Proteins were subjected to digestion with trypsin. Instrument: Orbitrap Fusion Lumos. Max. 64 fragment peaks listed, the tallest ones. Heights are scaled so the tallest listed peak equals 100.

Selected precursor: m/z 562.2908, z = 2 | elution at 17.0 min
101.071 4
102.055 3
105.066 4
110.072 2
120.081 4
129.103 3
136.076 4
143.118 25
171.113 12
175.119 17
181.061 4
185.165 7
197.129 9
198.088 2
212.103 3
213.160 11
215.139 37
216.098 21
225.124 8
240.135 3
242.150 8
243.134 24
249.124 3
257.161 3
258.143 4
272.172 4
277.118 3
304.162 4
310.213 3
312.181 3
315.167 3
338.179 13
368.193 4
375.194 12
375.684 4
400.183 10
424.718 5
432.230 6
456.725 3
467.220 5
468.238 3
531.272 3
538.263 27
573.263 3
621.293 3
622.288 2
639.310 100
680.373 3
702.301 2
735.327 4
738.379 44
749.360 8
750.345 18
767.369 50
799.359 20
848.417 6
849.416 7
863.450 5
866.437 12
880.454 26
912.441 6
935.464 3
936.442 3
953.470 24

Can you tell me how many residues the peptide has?
A total of 10 residues.

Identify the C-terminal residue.
Arginine, R.

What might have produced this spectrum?
#1 GLSQVTAEYR (prob. 99%)

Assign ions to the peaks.
639.310,y5
738.379,y6
538.263,y4
143.118,a2
953.470,y8
216.098,int SQ
175.119,y1
338.179,y2
866.437,y7
171.113,b2
849.416,y7-NH3
424.718,y7-H2O^2+
101.071,Q immonium
136.076,Y immonium
368.193,b4-H2O
258.143,b3
936.442,y8-NH3
315.167,int SQV
102.055,E immonium
935.464,y8-H2O
240.135,b3-H2O
621.293,y5-H2O
198.088,int SQ-H2O
622.288,y5-NH3

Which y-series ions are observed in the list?
y1, y2, y4, y5, y6, y7 and y8.

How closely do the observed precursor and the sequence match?
Calculated m/z: 562.2907; error: +0.1 ppm.

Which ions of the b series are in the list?
b2 and b3.

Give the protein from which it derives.
Outer membrane lipoprotein Blc (blc, Q08790), residues 51 to 60; it is shared, with other genes numbering 3.